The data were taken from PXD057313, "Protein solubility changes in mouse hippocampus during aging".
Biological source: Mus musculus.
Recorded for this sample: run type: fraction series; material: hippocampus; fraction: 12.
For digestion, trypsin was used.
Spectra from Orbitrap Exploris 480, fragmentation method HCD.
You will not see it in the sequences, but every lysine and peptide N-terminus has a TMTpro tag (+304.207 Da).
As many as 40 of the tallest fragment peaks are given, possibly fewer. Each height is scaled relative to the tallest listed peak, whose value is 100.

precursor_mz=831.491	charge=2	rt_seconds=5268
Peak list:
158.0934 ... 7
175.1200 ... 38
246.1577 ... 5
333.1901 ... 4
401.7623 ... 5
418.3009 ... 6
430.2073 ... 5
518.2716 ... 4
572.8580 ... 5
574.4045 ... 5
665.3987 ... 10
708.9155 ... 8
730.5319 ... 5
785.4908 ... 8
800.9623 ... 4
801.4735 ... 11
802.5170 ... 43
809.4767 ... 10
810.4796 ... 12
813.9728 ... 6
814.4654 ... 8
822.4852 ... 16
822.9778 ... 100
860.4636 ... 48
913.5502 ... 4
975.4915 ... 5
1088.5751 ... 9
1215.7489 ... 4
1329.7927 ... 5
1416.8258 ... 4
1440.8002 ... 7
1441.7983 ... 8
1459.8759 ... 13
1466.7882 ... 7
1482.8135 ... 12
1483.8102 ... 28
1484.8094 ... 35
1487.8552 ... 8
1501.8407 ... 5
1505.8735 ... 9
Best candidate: LRLDQLTANSAR
P(correct): 0.99
Molecular formula: C64[13C]7H125N21[15N]2O22
Theoretical neutral mass: 1660.9545 Da
Intensity explained: 66%
Bond coverage: 9 of 11
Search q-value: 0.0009
Protein match: Glial fibrillary acidic protein (Gfap, P03995)
Protein positions: 122-133
Ion assignments: 158.0934 (y1-NH3), 175.1200 (y1), 246.1577 (y2), 333.1901 (y3), 418.3009 (b1), 430.2073 (y4-NH3), 518.2716 (y5), 572.8580 (b7++), 574.4045 (b2), 665.3987 (b9++), 708.9155 (b10++), 785.4908 (b4-NH3), 802.5170 (b4), 822.4852 (precursor-H2O++), 822.9778 (precursor-NH3++), 860.4636 (y8), 913.5502 (b5-NH3), 975.4915 (y9), 1088.5751 (y10), 1215.7489 (b8), 1329.7927 (b9), 1416.8258 (b10), 1487.8552 (b11)